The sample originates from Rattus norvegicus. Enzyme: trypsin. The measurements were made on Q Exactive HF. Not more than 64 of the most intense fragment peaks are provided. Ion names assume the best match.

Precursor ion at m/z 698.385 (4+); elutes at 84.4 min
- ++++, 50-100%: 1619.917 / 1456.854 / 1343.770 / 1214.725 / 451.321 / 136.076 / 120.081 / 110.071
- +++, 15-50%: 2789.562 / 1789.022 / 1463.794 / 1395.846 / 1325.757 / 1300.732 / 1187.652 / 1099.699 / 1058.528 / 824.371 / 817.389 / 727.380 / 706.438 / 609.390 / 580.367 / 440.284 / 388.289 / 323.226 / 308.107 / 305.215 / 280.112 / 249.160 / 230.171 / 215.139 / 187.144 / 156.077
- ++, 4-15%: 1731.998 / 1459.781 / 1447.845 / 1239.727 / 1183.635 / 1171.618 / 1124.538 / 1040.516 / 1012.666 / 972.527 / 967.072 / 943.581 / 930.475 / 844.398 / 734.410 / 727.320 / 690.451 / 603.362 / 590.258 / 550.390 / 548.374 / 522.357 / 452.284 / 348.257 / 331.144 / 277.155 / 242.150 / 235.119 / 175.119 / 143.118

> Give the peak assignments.
y(1) at 451.321 | y(2) at 580.367 | y(3) at 1012.666 | y(4) at 1099.699 | y(5) at 1214.725 | y(6) at 1343.770 | y(7) at 1456.854 | y(8) at 1619.917 | b(2) at 215.139 | b(8) at 817.389 | b(9) at 930.475 | b(11) at 1058.528 | b(12) at 1171.618 | y(6)-H2O at 1325.757 | b(11)-H2O at 1040.516 | a(2) at 187.144 | internal LQ at 242.150 | internal IY-CO at 249.160 | internal IY at 277.155 | internal GC(cam)L at 331.144 | imm Y at 136.076 | tag ion at 305.215

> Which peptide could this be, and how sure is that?
1) TLLQGSGC(cam)LAGIYLEDSK(tmtpro)EK(tmtpro)	0.99

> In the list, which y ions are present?
y1, y2, y3, y4, y5, y6, y7 and y8.

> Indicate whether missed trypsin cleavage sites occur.
Missed cleavage count: 1; located after K18.

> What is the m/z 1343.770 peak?
The peak at m/z 1343.770 comes from y(6), that is, the last 6 residues (EDSKEK), charge 1+.

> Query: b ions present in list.
b2, b8, b9, b11 and b12.